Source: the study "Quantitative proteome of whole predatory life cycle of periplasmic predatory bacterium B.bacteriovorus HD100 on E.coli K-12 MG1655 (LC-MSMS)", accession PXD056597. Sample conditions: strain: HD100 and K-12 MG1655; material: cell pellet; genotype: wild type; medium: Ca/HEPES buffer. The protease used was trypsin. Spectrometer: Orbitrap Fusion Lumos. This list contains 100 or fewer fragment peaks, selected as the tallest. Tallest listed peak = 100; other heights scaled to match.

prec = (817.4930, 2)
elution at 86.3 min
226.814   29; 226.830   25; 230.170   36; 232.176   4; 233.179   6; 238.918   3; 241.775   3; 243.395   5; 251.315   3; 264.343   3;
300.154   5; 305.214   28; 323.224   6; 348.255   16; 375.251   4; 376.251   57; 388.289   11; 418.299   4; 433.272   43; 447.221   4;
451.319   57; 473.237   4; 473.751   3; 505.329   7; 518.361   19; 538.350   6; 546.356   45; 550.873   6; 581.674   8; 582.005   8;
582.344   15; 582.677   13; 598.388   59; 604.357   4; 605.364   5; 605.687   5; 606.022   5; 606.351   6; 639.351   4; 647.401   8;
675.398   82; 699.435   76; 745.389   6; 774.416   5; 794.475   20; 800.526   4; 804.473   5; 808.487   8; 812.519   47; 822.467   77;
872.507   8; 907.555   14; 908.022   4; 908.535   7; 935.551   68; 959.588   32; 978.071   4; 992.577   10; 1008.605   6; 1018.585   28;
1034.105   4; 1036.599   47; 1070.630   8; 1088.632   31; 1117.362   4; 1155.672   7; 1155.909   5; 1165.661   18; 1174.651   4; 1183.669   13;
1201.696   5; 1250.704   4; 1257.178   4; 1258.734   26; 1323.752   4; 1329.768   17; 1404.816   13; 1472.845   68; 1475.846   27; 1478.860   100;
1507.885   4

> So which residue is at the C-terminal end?
Lysine, i.e. K.

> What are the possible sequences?
[+304.2071]-AGIEFLTFK[+304.2071] [99%]

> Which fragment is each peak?
* 300.15 = internal GIE
* 305.21 = tag ion
* 348.26 = a1
* 376.25 = b1
* 433.27 = b2
* 447.22 = internal GIEF
* 451.32 = y1
* 518.36 = a3
* 546.36 = b3
* 598.39 = y2
* 647.40 = a4
* 675.40 = b4
* 699.44 = y3
* 794.48 = a5
* 808.49 = parent-H2O++
* 812.52 = y4
* 822.47 = b5
* 907.56 = a6
* 935.55 = b6
* 959.59 = y5
* 1008.61 = a7
* 1018.59 = b7-H2O
* 1036.60 = b7
* 1088.63 = y6
* 1155.67 = a8
* 1165.66 = b8-H2O
* 1183.67 = b8
* 1258.73 = y8